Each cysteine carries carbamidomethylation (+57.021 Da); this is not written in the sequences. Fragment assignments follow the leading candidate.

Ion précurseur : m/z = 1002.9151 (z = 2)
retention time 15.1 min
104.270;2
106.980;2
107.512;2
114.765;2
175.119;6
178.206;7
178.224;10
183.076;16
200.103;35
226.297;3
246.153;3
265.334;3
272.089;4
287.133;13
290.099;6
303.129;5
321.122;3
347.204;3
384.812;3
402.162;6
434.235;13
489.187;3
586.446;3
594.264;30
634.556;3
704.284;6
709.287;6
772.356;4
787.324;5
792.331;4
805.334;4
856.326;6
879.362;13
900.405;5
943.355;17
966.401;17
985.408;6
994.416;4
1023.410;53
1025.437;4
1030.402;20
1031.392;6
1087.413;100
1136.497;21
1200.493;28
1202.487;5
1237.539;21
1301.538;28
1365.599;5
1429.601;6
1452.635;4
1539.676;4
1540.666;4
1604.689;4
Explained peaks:
175.119 → y1+ +R
246.153 → y2+ +A
347.204 → y3+ +T
434.235 → y4+ +S
594.264 → y5+ +C
709.287 → y6+ +D
856.326 → y7+ +M(+15.99)
943.355 → y8+ +S
1030.402 → y9+ +S
1087.413 → y10+ +G
1200.493 → y11+ +L
1301.538 → y12+ +T
1429.601 → y13+ +Q
200.103 → b2+ +AQ
287.133 → b3+ +S
402.162 → b4+ +D
489.187 → b5+ +S
704.284 → b7+ +SQ
805.334 → b8+ +T
792.331 → y7-CH4SO+
879.362 → y8-CH4SO+
966.401 → y9-CH4SO+
1023.410 → y10-CH4SO+
1136.497 → y11-CH4SO+
1237.539 → y12-CH4SO+
1365.599 → y13-CH4SO+
1452.635 → y14-CH4SO+
1539.676 → y15-CH4SO+
183.076 → b2-NH3+
787.324 → b8-H2O+
900.405 → b9-H2O+
994.416 → precursor-NH3++
272.089 → SDS-H2O internal
290.099 → SDS internal
303.129 → SSQ internal
1031.392 → y9+ isotope
1540.666 → y15-CH4SO+ isotope
Shortlist:
#1 AQSDSSQTLGSSM(+15.99)DCSTAR | 99%
PTMs: oxidation on M13 | Formula: C74H125N25O36S2 | Theoretical neutral mass: 2003.8160 Da | Matched intensity: 89% | Cleavages seen: 17 of 18 | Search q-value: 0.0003 | Precursor neutral mass: 2003.816 Da | Order not shown by the fragments: A1-Q2

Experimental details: Sample details: run type: standard; material: synthetic tryptic peptide pool. Fragment spectra were generated by HCD and measured on Orbitrap Fusion ETD. The sample consists of synthetic peptides.